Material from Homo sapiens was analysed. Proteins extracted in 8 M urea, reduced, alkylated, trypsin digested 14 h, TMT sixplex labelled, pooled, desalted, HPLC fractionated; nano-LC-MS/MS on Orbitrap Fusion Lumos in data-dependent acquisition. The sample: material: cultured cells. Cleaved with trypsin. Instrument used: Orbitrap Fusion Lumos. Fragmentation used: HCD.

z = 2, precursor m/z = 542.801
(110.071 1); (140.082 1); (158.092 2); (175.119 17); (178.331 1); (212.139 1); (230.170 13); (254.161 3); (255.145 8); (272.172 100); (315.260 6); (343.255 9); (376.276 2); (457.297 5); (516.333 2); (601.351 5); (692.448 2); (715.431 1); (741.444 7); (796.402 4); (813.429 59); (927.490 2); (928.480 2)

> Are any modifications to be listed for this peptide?
Yes, as follows: a TMT 6/10/11-plex tag on the N-terminus.

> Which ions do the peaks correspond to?
175.12 y1 +R | 272.17 y2 +P | 343.26 b1 +(tmt)-I | 457.30 b2 +N | 601.35 b4 +SG | 813.43 b6 +PD | 158.09 y1-NH3 | 254.16 y2-H2O | 255.15 y2-NH3 | 796.40 b6-NH3 | 315.26 a1 | 516.33 a3 | 230.17 tag ion

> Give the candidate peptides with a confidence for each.
* (tmt)-INSGPDPR (confident, 99%)

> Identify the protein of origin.
Protein SCAF11 (SCAF11, Q99590), residues 1028 to 1035.

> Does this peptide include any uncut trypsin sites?
No missed sites.